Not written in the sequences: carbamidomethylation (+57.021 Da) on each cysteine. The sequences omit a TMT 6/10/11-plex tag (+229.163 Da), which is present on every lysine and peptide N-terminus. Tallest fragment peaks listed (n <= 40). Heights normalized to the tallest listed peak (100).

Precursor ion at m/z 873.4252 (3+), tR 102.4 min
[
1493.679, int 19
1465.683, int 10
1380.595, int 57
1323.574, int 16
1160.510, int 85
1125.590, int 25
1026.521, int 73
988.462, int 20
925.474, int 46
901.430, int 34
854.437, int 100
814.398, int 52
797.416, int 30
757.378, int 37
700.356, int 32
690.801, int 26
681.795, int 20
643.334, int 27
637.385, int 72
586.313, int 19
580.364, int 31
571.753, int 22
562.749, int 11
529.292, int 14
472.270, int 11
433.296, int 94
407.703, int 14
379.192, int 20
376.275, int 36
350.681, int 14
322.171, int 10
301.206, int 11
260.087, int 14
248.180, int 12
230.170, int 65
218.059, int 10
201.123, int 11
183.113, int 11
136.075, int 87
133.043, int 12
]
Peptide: AGGGGGGGGGSSGDYGLVTAGCGFGK - near certain
Chemical formula: C104[13C]8H174N30[15N]2O38S; Calculated monoisotopic mass: 2617.2597 Da; Precursor error: -2.2 ppm; Share of listed intensity explained: 89%; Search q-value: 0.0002; Taxon: Mus musculus
Labelled peaks:
376.28: y1+
433.30: y2+
580.36: y3+
637.39: y4+
797.42: y5+
854.44: y6+
925.47: y7+
1026.52: y8+
1125.59: y9+
301.21: b1+
472.27: b4+
529.29: b5+
586.31: b6+
643.33: b7+
700.36: b8+
757.38: b9+
814.40: b10+
901.43: b11+
988.46: b12+
1160.51: b14+
1323.57: b15+
1380.60: b16+
1493.68: b17+
1465.68: a17+
183.11: int VT-H2O
201.12: int VT
218.06: int GC
260.09: int SGD
133.04: immonium C(cam)
136.08: immonium Y
230.17: whole tag

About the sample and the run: Material from Mus musculus was analysed. Sample conditions: material: primary lung fibroblasts; tmt channels: control, hypoosmotic, hyperosmotic, low temperature, high temperature (duplicates) mixed in one run. enzyme=trypsin. Note that the data were acquired on Q Exactive with HCD fragmentation.